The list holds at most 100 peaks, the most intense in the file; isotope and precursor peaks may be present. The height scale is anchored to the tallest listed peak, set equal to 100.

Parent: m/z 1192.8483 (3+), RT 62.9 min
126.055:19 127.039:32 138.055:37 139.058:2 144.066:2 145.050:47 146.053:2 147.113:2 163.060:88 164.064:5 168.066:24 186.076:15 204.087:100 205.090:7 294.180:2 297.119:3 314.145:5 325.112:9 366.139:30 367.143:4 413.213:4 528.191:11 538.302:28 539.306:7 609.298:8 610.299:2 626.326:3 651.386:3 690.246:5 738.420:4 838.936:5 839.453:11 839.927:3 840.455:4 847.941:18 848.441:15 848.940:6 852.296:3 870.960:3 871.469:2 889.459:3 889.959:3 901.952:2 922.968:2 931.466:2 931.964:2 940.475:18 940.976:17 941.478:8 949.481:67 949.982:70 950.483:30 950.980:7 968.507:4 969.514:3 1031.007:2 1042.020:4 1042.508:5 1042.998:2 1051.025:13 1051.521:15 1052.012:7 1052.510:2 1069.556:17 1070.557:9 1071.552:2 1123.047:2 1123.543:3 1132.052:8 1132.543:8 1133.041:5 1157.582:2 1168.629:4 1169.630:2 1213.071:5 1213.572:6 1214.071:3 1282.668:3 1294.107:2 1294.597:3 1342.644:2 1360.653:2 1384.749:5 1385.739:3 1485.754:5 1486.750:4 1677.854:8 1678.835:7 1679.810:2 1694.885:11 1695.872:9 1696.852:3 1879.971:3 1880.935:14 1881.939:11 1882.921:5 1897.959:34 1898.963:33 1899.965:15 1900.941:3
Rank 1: QGQVNVTETSLPFFK carrying about 1882 Da of N-glycan of unsettled composition
Posterior probability: 90%
Neutral mass: 3575.523 Da
Ion assignments: 138.06 [oxonium HexNAc fragment]; 139.06 [oxonium HexNAc fragment M+1]; 144.07 [oxonium HexNAc fragment]; 147.11 [y1]; 168.07 [oxonium HexNAc-2H2O]; 186.08 [oxonium HexNAc-H2O]; 204.09 [oxonium HexNAc]; 205.09 [oxonium HexNAc M+1]; 294.18 [y2]; 297.12 [b3-17]; 314.15 [b3]; 366.14 [oxonium HexHexNAc]; 367.14 [oxonium HexHexNAc M+1]; 413.21 [b4]; 528.19 [oxonium Hex2HexNAc]; 538.30 [y4]; 539.31 [y4 M+1]; 609.30 [b6-17]; 610.30 [b6-17 M+1]; 626.33 [b6]; 651.39 [y5]; 738.42 [y6]; 847.94 [Y0^2]; 848.44 [Y0^2 M+1]; 848.94 [Y0^2 M+2]; 949.48 [Y1^2]; 949.98 [Y1^2 M+1]; 950.48 [Y1^2 M+2]; 950.98 [Y1^2 M+3]; 968.51 [y8]; 969.51 [y8 M+1]; 1051.03 [Y2^2]; 1051.52 [Y2^2 M+1]; 1069.56 [y9]; 1070.56 [y9 M+1]; 1071.55 [y9 M+2]; 1132.05 [Y3^2]; 1157.58 [b11]; 1168.63 [y10]; 1169.63 [y10 M+1]; 1213.07 [Y4^2]; 1213.57 [Y4^2 M+1]; 1214.07 [Y4^2 M+2]; 1282.67 [y11]; 1294.11 [Y5^2]; 1294.60 [Y5^2 M+1]; 1694.89 [Y0]; 1897.96 [Y1]; 1898.96 [Y1 M+1]; 1899.97 [Y1 M+2]

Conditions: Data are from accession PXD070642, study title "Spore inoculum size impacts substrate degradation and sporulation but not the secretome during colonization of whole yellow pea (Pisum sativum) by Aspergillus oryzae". Species listed for the study: Lathyrus oleraceus and Aspergillus oryzae RIB40. Experimental condition: material: aqueous extract of colonized pea; time: 7 days; medium: whole yellow pea (solid-state fermentation). The proteins underwent trypsin digestion. Acquisition was done on Orbitrap Exploris 480.